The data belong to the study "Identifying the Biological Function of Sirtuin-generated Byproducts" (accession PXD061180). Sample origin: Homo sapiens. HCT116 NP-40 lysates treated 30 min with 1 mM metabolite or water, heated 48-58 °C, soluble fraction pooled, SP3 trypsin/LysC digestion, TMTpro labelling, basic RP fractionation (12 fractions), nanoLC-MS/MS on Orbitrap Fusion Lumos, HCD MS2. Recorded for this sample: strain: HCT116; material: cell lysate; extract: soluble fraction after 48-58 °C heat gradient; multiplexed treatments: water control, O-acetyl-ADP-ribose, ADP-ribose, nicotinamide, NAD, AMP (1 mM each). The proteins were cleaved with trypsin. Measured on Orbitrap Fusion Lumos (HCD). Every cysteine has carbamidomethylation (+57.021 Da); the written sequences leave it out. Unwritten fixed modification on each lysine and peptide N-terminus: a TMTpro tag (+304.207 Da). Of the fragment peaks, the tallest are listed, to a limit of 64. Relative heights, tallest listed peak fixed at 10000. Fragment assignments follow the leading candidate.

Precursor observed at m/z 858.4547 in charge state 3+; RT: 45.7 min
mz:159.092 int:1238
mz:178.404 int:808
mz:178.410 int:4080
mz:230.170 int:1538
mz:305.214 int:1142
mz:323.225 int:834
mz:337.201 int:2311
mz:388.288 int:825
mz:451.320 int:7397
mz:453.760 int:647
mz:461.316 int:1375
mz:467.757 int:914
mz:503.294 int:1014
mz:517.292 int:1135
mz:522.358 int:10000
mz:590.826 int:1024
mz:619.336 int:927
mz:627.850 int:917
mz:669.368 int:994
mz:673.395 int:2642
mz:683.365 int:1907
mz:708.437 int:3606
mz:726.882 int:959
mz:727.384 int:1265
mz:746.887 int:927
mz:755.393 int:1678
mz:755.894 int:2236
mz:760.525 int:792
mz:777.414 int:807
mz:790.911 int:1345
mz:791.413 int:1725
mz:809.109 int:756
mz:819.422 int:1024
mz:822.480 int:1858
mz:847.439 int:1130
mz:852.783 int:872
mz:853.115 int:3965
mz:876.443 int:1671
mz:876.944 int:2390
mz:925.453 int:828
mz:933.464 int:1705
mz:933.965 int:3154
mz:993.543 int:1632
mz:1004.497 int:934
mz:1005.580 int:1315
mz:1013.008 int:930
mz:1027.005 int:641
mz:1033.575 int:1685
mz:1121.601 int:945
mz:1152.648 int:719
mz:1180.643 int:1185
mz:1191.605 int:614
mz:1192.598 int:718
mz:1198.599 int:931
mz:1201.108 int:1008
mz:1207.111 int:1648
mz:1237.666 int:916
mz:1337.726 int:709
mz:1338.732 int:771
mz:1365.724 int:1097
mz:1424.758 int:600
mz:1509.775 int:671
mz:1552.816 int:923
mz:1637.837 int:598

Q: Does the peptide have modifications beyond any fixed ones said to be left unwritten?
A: None to report.

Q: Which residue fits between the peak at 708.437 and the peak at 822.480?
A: Delta = 114.043; match: asparagine (N) (residue mass 114.043).

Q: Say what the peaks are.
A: 159.09 -> imm. W, 305.21 -> tag ion, 337.20 -> b3^2+, 451.32 -> y1, 461.32 -> b1, 467.76 -> b5^2+, 517.29 -> b6^2+, 522.36 -> y2, 590.83 -> b7^2+, 619.34 -> b8^2+, 673.40 -> b3, 683.37 -> b9^2+, 708.44 -> y3, 726.88 -> b10^2+, 727.38 -> b10^2+ 13C, 755.39 -> b11^2+, 755.89 -> b11^2+ 13C, 790.91 -> b12^2+, 791.41 -> b12^2+ 13C, 819.42 -> b13^2+, 822.48 -> y4, 852.78 -> precursor-NH3^3+, 876.44 -> b14^2+, 876.94 -> b14^2+ 13C, 933.46 -> b15^2+, 933.97 -> b15^2+ 13C, 993.54 -> y6, 1005.58 -> a6, 1033.58 -> b6, 1121.60 -> y8, 1152.65 -> a7, 1180.64 -> b7, 1191.61 -> y9-NH3, 1237.67 -> b8, 1337.73 -> a9, 1338.73 -> a9 13C, 1365.72 -> b9, 1509.78 -> b11, 1637.84 -> b13

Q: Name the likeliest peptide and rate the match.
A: RPDNFVFGQSGAGNNWAK [almost certain]

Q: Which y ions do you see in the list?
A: y1, y2, y3, y4, y6 and y8.

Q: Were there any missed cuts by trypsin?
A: Zero missed sites.

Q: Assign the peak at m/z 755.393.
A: m/z 755.393 is b11^2+: the first 11 residues (RPDNFVFGQSG), charge 2+.